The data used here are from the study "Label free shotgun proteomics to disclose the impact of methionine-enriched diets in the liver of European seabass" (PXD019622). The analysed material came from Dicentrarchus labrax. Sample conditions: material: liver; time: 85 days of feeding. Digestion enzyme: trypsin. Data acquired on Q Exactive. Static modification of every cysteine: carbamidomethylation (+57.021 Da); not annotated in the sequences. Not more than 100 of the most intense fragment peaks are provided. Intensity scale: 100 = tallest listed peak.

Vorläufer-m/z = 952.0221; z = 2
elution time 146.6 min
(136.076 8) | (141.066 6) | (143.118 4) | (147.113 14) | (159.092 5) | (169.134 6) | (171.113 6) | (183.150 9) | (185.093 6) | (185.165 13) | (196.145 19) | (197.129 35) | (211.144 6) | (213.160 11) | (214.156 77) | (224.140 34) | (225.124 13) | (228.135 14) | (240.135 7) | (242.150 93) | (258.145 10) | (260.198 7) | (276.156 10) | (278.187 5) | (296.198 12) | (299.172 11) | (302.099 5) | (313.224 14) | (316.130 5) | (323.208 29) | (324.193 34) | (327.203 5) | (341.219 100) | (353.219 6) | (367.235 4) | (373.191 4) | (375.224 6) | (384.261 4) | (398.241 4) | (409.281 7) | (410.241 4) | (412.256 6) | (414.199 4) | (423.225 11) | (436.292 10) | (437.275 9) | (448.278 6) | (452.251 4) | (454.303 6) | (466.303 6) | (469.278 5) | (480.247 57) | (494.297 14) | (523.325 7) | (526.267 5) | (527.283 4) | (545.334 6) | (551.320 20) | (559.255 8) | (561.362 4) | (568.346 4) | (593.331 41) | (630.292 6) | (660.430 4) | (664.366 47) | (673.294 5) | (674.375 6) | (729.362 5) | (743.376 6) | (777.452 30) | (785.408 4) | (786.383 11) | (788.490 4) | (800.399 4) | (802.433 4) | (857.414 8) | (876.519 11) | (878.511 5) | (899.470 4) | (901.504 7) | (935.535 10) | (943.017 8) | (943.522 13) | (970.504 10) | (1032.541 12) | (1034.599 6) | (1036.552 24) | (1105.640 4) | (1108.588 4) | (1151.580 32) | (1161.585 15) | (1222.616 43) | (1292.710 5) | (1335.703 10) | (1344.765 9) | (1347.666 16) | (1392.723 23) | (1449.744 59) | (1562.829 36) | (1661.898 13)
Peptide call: QLVLGGLADCVLALGFEK
Chance of being right: 99%
Formula: C86H143N21O25S | Backbone bonds with an ion: 16 of 17 | Protein match: Sterol carrier protein 2 (scp2a, A0A8P4K8Q8) | Organism: Dicentrarchus labrax | Neutral mass: 1902.030 Da | Order taken from the database: Q1-L2
Matched peaks: 143.118: internal LG-CO | 147.113: y1 | 171.113: internal LG | 185.165: internal LV-CO | 213.160: internal LV | 214.156: a2 | 224.140: b2-H2O | 225.124: b2-NH3 | 228.135: internal LGG | 242.150: b2 | 258.145: y2-H2O | 276.156: y2 | 299.172: internal GGLA | 313.224: a3 | 323.208: b3-H2O | 324.193: b3-NH3 | 327.203: internal VLGG | 341.219: b3 | 373.191: internal CVL | 423.225: y3 | 436.292: b4-H2O | 437.275: b4-NH3 | 454.303: b4 | 480.247: y4 | 494.297: b5-NH3 | 551.320: b6-NH3 | 568.346: b6 | 593.331: y5 | 664.366: y6 | 777.452: y7 | 876.519: y8 | 943.017: precursor-H2O(2+) | 943.522: precursor-H2O(2+) iso1 | 1036.552: y9 | 1108.588: b11-H2O | 1151.580: y10 | 1222.616: y11 | 1292.710: b13-H2O | 1335.703: y12 | 1392.723: y13 | 1449.744: y14 | 1562.829: y15 | 1661.898: y16